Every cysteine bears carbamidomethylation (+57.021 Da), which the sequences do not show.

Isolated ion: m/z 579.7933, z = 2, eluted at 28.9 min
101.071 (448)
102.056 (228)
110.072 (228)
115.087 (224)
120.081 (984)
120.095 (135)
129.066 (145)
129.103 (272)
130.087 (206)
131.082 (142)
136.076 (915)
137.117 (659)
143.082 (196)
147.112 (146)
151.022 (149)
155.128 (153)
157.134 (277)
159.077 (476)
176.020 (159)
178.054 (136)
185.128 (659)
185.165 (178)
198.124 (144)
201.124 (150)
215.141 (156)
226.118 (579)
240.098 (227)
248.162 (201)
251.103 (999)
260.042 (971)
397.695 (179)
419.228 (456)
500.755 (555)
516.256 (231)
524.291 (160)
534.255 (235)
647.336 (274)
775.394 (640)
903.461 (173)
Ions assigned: 185.128 y1 +R(+10.01), 419.228 y3 +YA, 534.255 y4 +D, 647.336 y5 +I, 775.394 y6 +Q, 903.461 y7 +Q, 500.755 y8^2+ +P, 159.077 b2 +GT, 131.082 a2, 101.071 imm. Q, 136.076 imm. Y
Shortlist:
  GTPQQIDYAR(+10.01) [0.99]
Modified residues: a heavy SILAC label on R10
Formula: C43[13C]6H77N11[15N]4O17
Calculated monoisotopic mass: 1157.5705 Da
Precursor error: +1.4 ppm
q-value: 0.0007
Source protein: Far upstream element-binding protein 1 (FUBP1, Q96AE4)
Observed mass: 1157.572 Da
Residues the ladder does not order: G1-T2, Y8-A9

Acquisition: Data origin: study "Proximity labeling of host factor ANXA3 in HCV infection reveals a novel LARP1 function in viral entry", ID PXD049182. Protease used: trypsin. Acquisition: HCD on Q Exactive.